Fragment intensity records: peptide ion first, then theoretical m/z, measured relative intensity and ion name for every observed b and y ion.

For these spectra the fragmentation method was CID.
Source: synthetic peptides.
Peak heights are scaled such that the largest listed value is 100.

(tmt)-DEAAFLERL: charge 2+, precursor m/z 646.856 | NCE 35
288.203 40 y2
345.197 50 b1
474.240 50 b2
545.277 20 b3
581.309 100 b8++
616.314 60 b4
677.398 20 y5
748.435 20 y6
763.382 100 b5
819.472 60 y7
876.466 60 b6
948.515 50 y8
1005.509 80 b7

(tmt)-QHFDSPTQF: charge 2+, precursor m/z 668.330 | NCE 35
294.145 5 y2
358.229 5 b1
379.195 2 b4++
395.193 2 y3
422.711 5 b5++
471.238 8 b6++
489.719 7 y8++
492.245 23 y4
495.288 10 b2
521.761 37 b7++
579.277 14 y5
585.791 100 b8++
642.356 14 b3
694.304 3 y6
757.383 28 b4
841.373 6 y7
844.415 41 b5
941.468 2 b6
978.432 4 y8
1042.516 12 b7

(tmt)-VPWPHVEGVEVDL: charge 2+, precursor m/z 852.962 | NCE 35
329.239 15 b1
346.197 1 y3
426.291 1 b2
473.279 8 b6++
475.240 2 y4
537.800 15 b7++
566.311 31 b8++
612.371 26 b3
615.845 34 b9++
631.330 2 y6
640.320 2 y11++
680.367 100 b10++
688.846 4 y12++
709.423 4 b4
729.901 46 b11++
760.372 6 y7
787.414 75 b12++
945.551 19 b6
996.500 2 y9
1074.593 12 b7
1093.552 14 y10
1131.615 3 b8
1230.683 7 b9
1359.726 2 b10
1376.684 14 y12

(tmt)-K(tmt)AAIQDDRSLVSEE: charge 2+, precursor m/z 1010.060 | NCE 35
587.428 18 b1
600.853 6 b7++
658.465 11 b2
678.904 11 b8++
722.420 6 b9++
729.502 11 b3
778.962 16 b10++
819.421 68 y7
828.496 27 b11++
842.586 11 b4
872.012 12 b12++
934.448 100 y8
936.533 59 b13++
970.645 11 b5
1049.475 4 y9
1085.672 99 b6
1177.533 4 y10
1200.699 48 b7
1290.617 6 y11
1361.654 6 y12
1432.691 14 y13

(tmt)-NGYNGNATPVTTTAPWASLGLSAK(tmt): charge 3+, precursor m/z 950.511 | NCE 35
344.213 5 b1
376.276 59 y1
401.235 4 b2
447.313 57 y2
452.787 3 y7++
534.345 54 y3
564.298 1 b3
629.871 43 y10++
647.429 28 y4
665.390 5 y11++
678.341 5 b4
704.450 100 y5
715.914 9 y12++
766.438 5 y13++
817.534 23 y6
849.405 1 b6
866.496 3 y15++
904.567 39 y7
915.022 15 y16++
920.442 30 b7
965.546 5 y17++
975.604 7 y8
1001.065 1 y18++
1021.490 95 b8
1161.683 5 y9
1217.611 45 b10
1253.661 1 y23++
1258.736 78 y10
1318.659 12 b11
1329.773 12 y11
1419.707 8 b12
1430.820 7 y12
1520.754 14 b13
1591.791 78 b14